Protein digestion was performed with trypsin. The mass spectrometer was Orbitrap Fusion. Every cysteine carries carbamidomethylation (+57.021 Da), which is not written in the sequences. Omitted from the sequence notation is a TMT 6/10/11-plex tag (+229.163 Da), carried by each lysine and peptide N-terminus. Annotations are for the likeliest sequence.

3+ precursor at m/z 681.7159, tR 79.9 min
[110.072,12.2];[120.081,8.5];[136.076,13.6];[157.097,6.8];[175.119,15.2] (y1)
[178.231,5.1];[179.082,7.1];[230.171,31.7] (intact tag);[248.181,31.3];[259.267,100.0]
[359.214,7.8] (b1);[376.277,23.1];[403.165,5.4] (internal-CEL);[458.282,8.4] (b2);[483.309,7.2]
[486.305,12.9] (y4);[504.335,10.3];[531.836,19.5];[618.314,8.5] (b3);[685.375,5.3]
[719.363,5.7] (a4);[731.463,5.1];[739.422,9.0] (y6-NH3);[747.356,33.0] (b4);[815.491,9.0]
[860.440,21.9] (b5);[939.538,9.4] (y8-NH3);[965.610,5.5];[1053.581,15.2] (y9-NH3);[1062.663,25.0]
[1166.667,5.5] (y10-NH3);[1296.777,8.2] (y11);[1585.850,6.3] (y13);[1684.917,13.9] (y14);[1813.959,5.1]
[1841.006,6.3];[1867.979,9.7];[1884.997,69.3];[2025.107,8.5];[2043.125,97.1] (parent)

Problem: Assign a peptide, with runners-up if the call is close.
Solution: EVCELLNSLNRPLTR
Confidence in the match: probable
Alternative assignments: none in contention

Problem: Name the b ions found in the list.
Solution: b1, b2, b3, b4 and b5.

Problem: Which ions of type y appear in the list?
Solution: y1, y4, y11, y13 and y14.

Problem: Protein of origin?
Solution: 3-dehydroquinate synthase (aroB, A3F3H1), residues 24 to 38.